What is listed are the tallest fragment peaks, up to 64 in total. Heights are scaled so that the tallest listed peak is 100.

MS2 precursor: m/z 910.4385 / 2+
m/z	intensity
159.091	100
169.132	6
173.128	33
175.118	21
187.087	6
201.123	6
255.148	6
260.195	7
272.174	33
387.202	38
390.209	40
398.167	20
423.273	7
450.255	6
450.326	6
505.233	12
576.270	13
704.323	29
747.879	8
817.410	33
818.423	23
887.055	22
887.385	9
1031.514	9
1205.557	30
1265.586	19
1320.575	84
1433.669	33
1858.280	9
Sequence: SIWIDC(pam)DVIQADGGTR [high, 90%]
Calculated monoisotopic mass: 1818.8570 Da; Mass error: +3.0 ppm; Intensity explained: 72%; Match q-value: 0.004; Source protein: Ribonuclease PH (rph, A0A0K2GCU8); Order not shown by the fragments: S1-I2, D7-V8, G13-T15
Ion assignments:
immonium W	159.091
a2	173.128
y1	175.118
b2	201.123
b3	387.202
y4	390.209
y5	505.233
y6	576.270
y7	704.323
y8	817.410
y10	1031.514
y11	1205.557
y12	1320.575
y13	1433.669

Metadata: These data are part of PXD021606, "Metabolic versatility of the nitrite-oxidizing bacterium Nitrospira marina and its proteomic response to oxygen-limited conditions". Source species: Nitrospira marina Nb-295. Conditions of this sample: strain: Nb-295; material: cells. Enzyme used for proteolysis: trypsin. Acquired on Q Exactive.